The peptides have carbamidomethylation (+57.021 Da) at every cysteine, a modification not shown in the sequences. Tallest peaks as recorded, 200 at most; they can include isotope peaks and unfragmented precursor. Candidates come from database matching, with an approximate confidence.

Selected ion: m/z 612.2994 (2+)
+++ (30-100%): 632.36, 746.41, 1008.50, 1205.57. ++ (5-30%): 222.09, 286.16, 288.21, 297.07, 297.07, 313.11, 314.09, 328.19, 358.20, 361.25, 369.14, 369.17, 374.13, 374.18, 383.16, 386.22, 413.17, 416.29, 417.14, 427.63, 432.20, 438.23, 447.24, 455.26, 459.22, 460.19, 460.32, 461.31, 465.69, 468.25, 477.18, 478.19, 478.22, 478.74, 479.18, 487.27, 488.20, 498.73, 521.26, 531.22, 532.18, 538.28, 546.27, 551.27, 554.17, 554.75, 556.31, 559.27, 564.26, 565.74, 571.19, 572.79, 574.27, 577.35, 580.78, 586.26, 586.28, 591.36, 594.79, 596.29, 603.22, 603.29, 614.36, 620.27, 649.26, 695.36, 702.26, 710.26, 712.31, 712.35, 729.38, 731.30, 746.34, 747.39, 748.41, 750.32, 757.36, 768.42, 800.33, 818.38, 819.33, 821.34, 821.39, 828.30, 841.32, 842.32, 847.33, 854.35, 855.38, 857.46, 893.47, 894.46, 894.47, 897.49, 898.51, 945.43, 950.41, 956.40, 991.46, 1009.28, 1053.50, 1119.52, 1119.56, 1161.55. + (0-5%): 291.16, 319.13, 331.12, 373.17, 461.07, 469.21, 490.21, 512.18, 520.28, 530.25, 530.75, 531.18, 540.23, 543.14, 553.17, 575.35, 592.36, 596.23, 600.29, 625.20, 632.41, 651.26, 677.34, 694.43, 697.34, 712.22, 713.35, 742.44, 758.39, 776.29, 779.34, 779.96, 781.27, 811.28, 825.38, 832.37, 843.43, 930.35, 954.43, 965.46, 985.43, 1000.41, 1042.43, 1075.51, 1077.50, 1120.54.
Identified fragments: 361.25 = y3, 460.32 = y4, 575.35 = y5, 632.36 = y6, 746.41 = y7, 893.47 = y8, 447.24 = y8²⁺, 1008.50 = y9, 331.12 = b3, 478.19 = b4, 649.26 = b6, 1077.50 = b10, 614.36 = y6-H2O, 729.38 = y7-NH3, 438.23 = y8-H2O²⁺, 991.46 = y9-NH3, 546.27 = y10-H2O²⁺, 313.11 = b3-H2O, 314.09 = b3-NH3, 460.19 = b4-H2O, 603.29 = precursor-H2O²⁺, 373.17 = int(GDVT), 894.47 = y8+i
Assignment: NTDFNGDVTIK (secure, 99%)
Formula: C52H82N14O20 | Calculated mass: 1222.5830 Da | Intensity explained: 32% | Backbone bonds with an ion: 8 of 10 | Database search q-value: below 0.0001 | Organism: Brucella abortus | Measured neutral mass: 1222.584 Da

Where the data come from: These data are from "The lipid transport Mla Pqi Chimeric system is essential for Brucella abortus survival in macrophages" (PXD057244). The material is from Brucella abortus. The study characterises Mpc, a lipid transport complex with homology to the Mla and Pqi systems, in Brucella abortus, looking at its roles in envelope stress tolerance, macrophage survival and outer membrane vesicle lipid composition. This proteomics dataset is a Strep-tag pull-down of MpcA from a strain carrying chromosomal MpcA-StrepTag, used to identify its interaction partners. Experimental condition: material: cell lysate; extract: Strep-tag affinity pull-down of MpcA (MagStrep XT beads). The digesting enzyme was trypsin. The mass spectrometer was timsTOF Pro.